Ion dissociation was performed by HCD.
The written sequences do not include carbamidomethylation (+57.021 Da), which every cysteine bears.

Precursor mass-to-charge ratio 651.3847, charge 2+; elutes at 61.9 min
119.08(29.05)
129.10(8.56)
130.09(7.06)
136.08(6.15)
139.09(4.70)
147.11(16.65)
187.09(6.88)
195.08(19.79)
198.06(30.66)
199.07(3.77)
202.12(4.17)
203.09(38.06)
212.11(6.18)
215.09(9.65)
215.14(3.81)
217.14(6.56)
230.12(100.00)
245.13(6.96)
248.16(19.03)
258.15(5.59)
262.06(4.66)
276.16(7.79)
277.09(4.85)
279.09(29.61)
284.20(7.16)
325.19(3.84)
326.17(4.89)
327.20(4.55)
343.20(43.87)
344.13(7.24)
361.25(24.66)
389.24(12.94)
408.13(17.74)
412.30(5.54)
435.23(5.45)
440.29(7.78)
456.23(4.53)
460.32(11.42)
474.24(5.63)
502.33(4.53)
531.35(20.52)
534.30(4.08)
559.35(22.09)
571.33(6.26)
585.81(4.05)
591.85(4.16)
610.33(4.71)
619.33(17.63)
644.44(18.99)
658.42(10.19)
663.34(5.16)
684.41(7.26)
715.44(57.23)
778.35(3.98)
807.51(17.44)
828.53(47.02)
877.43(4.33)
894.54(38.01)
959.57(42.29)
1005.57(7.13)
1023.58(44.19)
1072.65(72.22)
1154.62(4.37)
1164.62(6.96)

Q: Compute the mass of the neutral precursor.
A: First m/z − 1.00728, then × 2: 1300.755 Da.

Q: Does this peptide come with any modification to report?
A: Modifications to report: none.

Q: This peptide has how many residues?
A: The peptide is 12 residues long.

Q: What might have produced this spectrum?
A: TQLMLGVGLIEK, probability 0.99

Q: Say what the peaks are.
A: y1-H2O at 129.10; y1-NH3 at 130.09; y1 at 147.11; a2 at 202.12; b2-H2O at 212.11; internal LM-CO at 217.14; b2 at 230.12; internal LM at 245.13; y2-H2O at 258.15; y2 at 276.16; internal GLI at 284.20; b3-H2O at 325.19; b3-NH3 at 326.17; internal LGVG at 327.20; b3 at 343.20; y3 at 389.24; b4-H2O at 456.23; b4 at 474.24; y4 at 502.33; y5 at 559.35; y11-H2O²⁺ at 591.85; y6 at 658.42; y7 at 715.44; y8 at 828.53; y9 at 959.57; y10 at 1072.65